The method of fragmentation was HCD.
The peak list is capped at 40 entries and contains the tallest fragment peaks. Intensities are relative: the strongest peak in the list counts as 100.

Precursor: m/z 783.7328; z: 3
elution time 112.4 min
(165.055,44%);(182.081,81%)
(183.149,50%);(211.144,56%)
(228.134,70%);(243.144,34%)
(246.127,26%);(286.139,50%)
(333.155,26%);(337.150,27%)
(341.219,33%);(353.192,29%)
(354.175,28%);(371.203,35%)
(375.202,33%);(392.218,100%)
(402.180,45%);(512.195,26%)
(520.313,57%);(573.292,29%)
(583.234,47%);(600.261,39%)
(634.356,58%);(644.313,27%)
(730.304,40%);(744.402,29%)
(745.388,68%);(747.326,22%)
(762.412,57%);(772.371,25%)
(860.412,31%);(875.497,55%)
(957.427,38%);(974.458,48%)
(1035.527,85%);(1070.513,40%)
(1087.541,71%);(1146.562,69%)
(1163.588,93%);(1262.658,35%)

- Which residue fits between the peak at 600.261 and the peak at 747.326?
  The gap equals 147.065 and corresponds to phenylalanine (F), which has a residue mass of 147.068.

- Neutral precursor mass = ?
  It comes to 2348.177 Da, via (m/z − 1.00728) × 3.

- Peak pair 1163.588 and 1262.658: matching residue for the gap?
  The match is valine (V): gap 99.070, residue mass 99.068.

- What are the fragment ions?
  182.081 y1+, 392.218 y3+, 520.313 y4+, 634.356 y5+, 762.412 y6+, 875.497 y7+, 1035.527 y8+, 1163.588 y9+, 1262.658 y10+, 745.388 y12++, 286.139 b3+, 600.261 b6+, 747.326 b7+, 860.412 b8+, 974.458 b9+, 1087.541 b10+, 1146.562 y9-NH3+, 512.195 b5-NH3+, 583.234 b6-NH3+, 730.304 b7-NH3+, 957.427 b9-NH3+, 1070.513 b10-NH3+, 183.149 PL-CO internal, 211.144 PL internal, 228.134 LN internal, 243.144 NK internal, 333.155 NAF internal, 341.219 LNL internal, 371.203 QNK internal, 375.202 FLN internal, 402.180 QC(cam)I internal

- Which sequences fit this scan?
  GDLENAFLNLVQC(cam)IQNKPLY
Probability: 0.99

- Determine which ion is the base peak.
  m/z 392.218 represents y3+, namely the last 3 residues (PLY), charge 1+.

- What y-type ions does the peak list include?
  y1, y3, y4, y5, y6, y7, y8, y9, y10 and y12.

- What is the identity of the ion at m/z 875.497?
  m/z: 875.497 | Ion: y7+ | Description: the last 7 residues (IQNKPLY), charge 1+

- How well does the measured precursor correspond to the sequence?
  Theory gives m/z 783.7351; the error is then -2.9 ppm.